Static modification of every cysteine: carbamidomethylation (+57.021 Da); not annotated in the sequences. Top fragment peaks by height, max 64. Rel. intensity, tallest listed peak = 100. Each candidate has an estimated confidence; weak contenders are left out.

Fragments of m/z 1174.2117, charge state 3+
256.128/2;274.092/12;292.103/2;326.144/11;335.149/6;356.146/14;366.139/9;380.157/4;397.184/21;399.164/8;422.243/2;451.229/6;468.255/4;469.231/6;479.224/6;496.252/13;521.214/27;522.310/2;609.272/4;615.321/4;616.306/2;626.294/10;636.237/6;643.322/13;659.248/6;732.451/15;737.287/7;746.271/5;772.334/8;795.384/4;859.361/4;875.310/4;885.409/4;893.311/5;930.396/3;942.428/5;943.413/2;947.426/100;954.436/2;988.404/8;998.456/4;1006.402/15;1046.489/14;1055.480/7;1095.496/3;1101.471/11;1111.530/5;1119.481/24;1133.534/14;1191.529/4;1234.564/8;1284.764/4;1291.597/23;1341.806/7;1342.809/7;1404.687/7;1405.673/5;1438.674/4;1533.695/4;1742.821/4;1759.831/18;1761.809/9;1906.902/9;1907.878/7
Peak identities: [(335.149, "y2 +CR"), (521.214, "y4 +GE"), (636.237, "y5 +D"), (737.287, "y6 +T"), (947.426, "y8 +PL"), (1046.489, "y9 +V"), (1133.534, "y10 +S"), (1234.564, "y11 +T"), (1291.597, "y12 +G"), (1404.687, "y13 +L"), (1533.695, "y14 +E"), (1759.831, "y16 +PE"), (1906.902, "y17 +F"), (893.311, "b7"), (1006.402, "b8 +L"), (1119.481, "b9 +I"), (1761.809, "b15"), (930.396, "y8-17"), (609.272, "y11-17^2"), (1742.821, "y16-17"), (746.271, "b6-18"), (875.310, "b7-18"), (988.404, "b8-18"), (1101.471, "b9-18"), (326.144, "int PNN"), (356.146, "int PEE"), (397.184, "int PNNA"), (399.164, "int PWD"), (469.231, "int PEEL"), (496.252, "int PNNAV"), (643.322, "int PNNAVF"), (659.248, "int PWDME"), (772.334, "int PWDMEL")]
Peptide call: M(+15.99)SPWDMELIPNNAVFPEELGTSVPLTDGECR - 60%; MSPWDM(+15.99)ELIPNNAVFPEELGTSVPLTDGECR - 35%
These differ only in where the modification sits.
Source protein: PH-interacting protein (PHIP, Q8WWQ0); Position in protein: 1115-1145; Taxon: Homo sapiens

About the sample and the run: Derived from Homo sapiens. Conditions of this sample: material: cell line; strain: JHOS4. For digestion, trypsin was used. Dissociation method: HCD.